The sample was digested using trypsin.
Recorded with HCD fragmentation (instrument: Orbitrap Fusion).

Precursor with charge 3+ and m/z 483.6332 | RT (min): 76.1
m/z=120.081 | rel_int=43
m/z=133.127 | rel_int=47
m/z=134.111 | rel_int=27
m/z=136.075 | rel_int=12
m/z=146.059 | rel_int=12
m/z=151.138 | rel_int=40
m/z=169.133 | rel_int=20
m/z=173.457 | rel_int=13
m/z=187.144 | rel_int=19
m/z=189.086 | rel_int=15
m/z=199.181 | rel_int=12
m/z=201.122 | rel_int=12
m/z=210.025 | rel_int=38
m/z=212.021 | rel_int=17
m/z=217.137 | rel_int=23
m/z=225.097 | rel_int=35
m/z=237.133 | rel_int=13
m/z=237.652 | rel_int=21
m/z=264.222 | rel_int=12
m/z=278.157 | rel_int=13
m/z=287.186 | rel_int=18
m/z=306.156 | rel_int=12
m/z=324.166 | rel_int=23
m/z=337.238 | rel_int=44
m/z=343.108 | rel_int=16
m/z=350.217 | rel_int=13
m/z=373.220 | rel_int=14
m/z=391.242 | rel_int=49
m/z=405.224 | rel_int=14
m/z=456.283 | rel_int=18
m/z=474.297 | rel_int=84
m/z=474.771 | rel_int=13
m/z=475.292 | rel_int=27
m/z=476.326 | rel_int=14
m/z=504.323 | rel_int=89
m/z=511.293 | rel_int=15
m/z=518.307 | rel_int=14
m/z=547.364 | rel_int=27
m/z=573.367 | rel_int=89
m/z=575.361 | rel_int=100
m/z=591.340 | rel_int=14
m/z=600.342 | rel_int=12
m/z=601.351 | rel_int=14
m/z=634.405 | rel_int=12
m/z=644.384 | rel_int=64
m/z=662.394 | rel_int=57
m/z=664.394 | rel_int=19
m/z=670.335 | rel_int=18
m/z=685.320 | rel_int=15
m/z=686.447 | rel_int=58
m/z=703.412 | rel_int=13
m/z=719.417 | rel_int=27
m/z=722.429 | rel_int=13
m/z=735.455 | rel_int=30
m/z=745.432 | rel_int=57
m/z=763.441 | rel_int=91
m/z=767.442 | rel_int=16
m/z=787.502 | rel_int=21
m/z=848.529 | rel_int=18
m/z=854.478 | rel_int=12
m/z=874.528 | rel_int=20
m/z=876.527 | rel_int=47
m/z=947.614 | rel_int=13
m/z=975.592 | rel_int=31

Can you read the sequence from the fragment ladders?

The precursor appears at m/z 483.6332 with charge 3+; its neutral mass is 1447.878 Da.

For the y series, read from the C-terminus and start from water plus a proton (19.018):
y1 151.138: +132.120 = K(+4.03)
y3 337.238: +186.100 = maybe S + V; order not shown
y4 474.297: +137.059 = H
y5 573.367: +99.070 = V
y6 686.447: +113.080 = L/I
y7 787.502: +101.055 = T
y8 874.528: +87.026 = S
MH+ minus the last y ion: 574.36 = a gap (residues unknown)

The b series goes from the N-terminus, and its starting value is a proton (1.007):
b? 278.157: +277.150 = a gap (residues unknown)
b? 391.242: +113.085 = L/I
b? 504.323: +113.081 = L/I
b? 575.361: +71.038 = A
b? 662.394: +87.033 = S
b? 763.441: +101.047 = T
b? 876.527: +113.086 = L/I
b? 975.592: +99.065 = V

That gives [gap 277.150]LLASTLVH[gap 186.100]K[Label:2H(4)]; these steps do not settle the rest. Mass does not tell L from I, so L stands for either.

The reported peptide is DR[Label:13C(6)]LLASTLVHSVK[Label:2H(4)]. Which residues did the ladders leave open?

The gap of 277.150 is DR[Label:13C(6)], calculated 277.148.
The gap of 186.100 is SV, calculated 186.100.
Calculated mass 1447.876 Da; observed 1447.878 Da.

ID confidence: very high, 99%
Peak identities:
133.127: y1-H2O+
134.111: y1-NH3+
151.138: y1+
189.086: internal-ST
225.097: internal-HS
237.133: internal-VH
237.652: y4++
278.157: b2+
287.186: y5++
306.156: internal-VHS-H2O
324.166: internal-VHS
337.238: y3+
350.217: internal-LVH
373.220: b7-H2O++
391.242: b3+
456.283: y4-H2O+
474.297: y4+
476.326: a4+
504.323: b4+
547.364: a5+
573.367: y5+
575.361: b5+
591.340: b11-H2O++
600.342: b11++
644.384: b6-H2O+
662.394: b6+
686.447: y6+
745.432: b7-H2O+
763.441: b7+
787.502: y7+
848.529: a8+
874.528: y8+
876.527: b8+
975.592: b9+